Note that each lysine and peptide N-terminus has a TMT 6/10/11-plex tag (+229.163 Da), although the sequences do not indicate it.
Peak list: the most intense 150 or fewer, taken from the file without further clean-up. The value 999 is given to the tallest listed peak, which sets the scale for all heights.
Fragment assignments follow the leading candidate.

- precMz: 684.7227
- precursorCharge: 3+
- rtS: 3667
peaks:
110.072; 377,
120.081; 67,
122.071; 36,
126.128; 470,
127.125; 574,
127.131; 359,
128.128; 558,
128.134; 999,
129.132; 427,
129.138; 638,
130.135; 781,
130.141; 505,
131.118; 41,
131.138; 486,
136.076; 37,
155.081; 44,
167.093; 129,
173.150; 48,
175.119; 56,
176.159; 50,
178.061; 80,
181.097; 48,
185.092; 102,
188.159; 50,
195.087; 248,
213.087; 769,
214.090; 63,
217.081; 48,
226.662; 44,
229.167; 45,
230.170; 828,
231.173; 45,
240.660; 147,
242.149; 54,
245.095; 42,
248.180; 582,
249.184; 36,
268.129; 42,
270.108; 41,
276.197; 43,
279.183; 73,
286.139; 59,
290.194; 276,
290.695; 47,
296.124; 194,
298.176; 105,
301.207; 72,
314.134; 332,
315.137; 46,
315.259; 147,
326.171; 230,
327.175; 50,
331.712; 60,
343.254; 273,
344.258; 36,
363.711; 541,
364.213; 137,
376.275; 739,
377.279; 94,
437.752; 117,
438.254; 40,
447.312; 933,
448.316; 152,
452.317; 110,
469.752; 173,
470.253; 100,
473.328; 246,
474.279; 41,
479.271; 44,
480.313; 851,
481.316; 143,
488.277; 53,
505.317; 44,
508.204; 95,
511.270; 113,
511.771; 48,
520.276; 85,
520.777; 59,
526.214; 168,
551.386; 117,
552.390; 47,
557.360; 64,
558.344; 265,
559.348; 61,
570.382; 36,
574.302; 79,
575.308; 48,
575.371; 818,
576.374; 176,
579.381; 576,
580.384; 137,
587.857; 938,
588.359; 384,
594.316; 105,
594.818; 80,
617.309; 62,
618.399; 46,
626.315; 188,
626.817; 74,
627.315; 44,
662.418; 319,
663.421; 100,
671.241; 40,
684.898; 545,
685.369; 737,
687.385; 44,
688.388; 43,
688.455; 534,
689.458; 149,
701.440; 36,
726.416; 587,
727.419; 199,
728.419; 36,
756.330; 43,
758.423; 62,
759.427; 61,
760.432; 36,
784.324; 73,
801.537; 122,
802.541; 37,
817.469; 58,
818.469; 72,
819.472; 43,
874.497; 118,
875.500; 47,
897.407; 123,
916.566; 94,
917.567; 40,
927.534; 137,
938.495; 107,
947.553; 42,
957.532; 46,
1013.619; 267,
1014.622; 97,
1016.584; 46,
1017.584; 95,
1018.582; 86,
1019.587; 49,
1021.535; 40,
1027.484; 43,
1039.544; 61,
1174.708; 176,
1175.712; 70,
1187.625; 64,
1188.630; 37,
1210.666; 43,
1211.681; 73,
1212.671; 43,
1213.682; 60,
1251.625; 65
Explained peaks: 376.275 = y1 | 447.312 = y2 | 575.371 = y3 | 688.455 = y4 | 801.537 = y5 | 916.566 = y6 | 1013.619 = y7 | 343.254 = b1 | 480.313 = b2 | 240.660 = b2^2 | 579.381 = b3 | 290.194 = b3^2 | 726.416 = b4 | 363.711 = b4^2 | 938.495 = b6 | 469.752 = b6^2 | 1039.544 = b7 | 520.276 = b7^2 | 1251.625 = b9 | 626.315 = b9^2 | 557.360 = y3-H2O | 558.344 = y3-NH3 | 1211.681 = y9-H2O | 662.418 = b4-CH4SO | 874.497 = b6-CH4SO | 1021.535 = b7-H2O | 511.270 = b7-H2O^2 | 1187.625 = b9-CH4SO | 617.309 = b9-H2O^2 | 315.259 = a1 | 452.317 = a2 | 551.386 = a3 | 185.092 = internal-PD-CO | 213.087 = internal-PD | 217.081 = internal-DT | 242.149 = internal-LQ | 245.095 = internal-M[+15.9949]P | 296.124 = internal-PDT-H2O | 314.134 = internal-PDT | 326.171 = internal-PDI | 526.214 = internal-PDTPD | 110.072 = immonium H | 230.170 = whole tag | 126.128 = tag reporter | 127.125 = tag reporter | 127.131 = tag reporter | 128.128 = tag reporter | 128.134 = tag reporter | 129.132 = tag reporter | 129.138 = tag reporter | 130.135 = tag reporter | 130.141 = tag reporter | 131.138 = tag reporter | 214.090 = internal-PD isotope | 231.173 = whole tag isotope | 290.695 = b3^2 isotope | 315.137 = internal-PDT isotope | 327.175 = internal-PDI isotope | 344.258 = b1 isotope | 364.213 = b4^2 isotope | 377.279 = y1 isotope | 448.316 = y2 isotope | 470.253 = b6^2 isotope | 481.316 = b2 isotope | 511.771 = b7-H2O^2 isotope | 520.777 = b7^2 isotope | 552.390 = a3 isotope | 559.348 = y3-NH3 isotope | 576.374 = y3 isotope | 580.384 = b3 isotope | 626.817 = b9^2 isotope | 627.315 = b9^2 2nd isotope | 663.421 = b4-CH4SO isotope | 689.458 = y4 isotope | 727.419 = b4 isotope | 728.419 = b4 2nd isotope | 802.541 = y5 isotope | 875.500 = b6-CH4SO isotope | 917.567 = y6 isotope | 1014.622 = y7 isotope | 1188.630 = b9-CH4SO isotope
Putative peptide: IHVM[+15.9949]PDTPDILQAK (very strong)
Calculated mass: 2051.1491 Da; Precursor mass error: -1.4 ppm; Share of listed intensity explained: 73%; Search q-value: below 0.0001; Protein match: Nebulin (NEB, F6U1P4); Taxon: Equus caballus; Neutral mass: 2051.146 Da
Further peaks fit a co-eluting peptide: AASDIAMTELPPTHPIR, charge 3, m/z 683.70; its peaks: 175.119 = y1 | 574.302 = b4 | 687.385 = b5 | 758.423 = b6 | 817.469 = y7

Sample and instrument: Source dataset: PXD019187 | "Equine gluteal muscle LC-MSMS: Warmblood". The sample derives from Equus caballus. Snap-frozen gluteal muscle in RIPA buffer; FASP trypsin digest; C18 desalting; TMT10 labelling, pooled; OFFGEL fractionation into 12 fractions; EASY-nLC 1200 C18 nano-LC; Q Exactive HF-X, top 20 HCD. Sample details: strain: Warmblood; material: gluteus medius muscle; mixed groups: myofibrillar myopathy and control horses in one TMT10 set; extract: RIPA buffer protein extract, tryptic peptides. Proteolysis was carried out with trypsin.